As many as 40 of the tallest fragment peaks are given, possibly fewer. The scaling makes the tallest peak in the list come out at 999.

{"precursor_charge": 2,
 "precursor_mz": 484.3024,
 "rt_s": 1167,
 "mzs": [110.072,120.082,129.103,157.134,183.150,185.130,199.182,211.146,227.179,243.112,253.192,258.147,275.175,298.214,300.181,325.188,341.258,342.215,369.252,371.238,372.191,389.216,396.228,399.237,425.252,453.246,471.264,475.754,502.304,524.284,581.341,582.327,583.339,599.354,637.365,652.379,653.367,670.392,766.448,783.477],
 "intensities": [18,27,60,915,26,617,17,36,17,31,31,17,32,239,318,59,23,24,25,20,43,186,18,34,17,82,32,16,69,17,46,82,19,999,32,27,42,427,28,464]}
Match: AILAPLNQK
Match confidence: 0.99
Other contenders: nothing close
Mods: none | Molecular formula: C44H78N12O12 | Calculated monoisotopic mass: 966.5862 Da | Precursor error: +4.2 ppm | Matched intensity: 92% | Order not shown by the fragments: A1-I2, Q8-K9
Peak labels:
129.10 y1-H2O
157.13 a2
183.15 PL-CO internal
185.13 b2
211.15 PL internal
243.11 NQ internal
258.15 y2-NH3
275.18 y2
298.21 b3
300.18 y5++
325.19 PLN internal
341.26 a4
369.25 b4
372.19 y3-NH3
389.22 y3
396.23 APLN internal
453.25 PLNQ internal
502.30 y4
582.33 y5-NH3
599.35 y5
653.37 y6-NH3
670.39 y6
766.45 y7-NH3
783.48 y7

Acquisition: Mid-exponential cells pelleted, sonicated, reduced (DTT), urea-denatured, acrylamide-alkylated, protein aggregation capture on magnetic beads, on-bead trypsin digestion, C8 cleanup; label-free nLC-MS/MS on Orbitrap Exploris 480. Conditions of this sample: material: cells; genotype: wild type; treatment: electron donor: ethanol; dose: 20 mM; medium: sulfate basal medium with cobalt and vitamin B12; time: mid-exponential phase. Protein cleavage by trypsin. MS/MS on Orbitrap Exploris 480, fragmentation by HCD.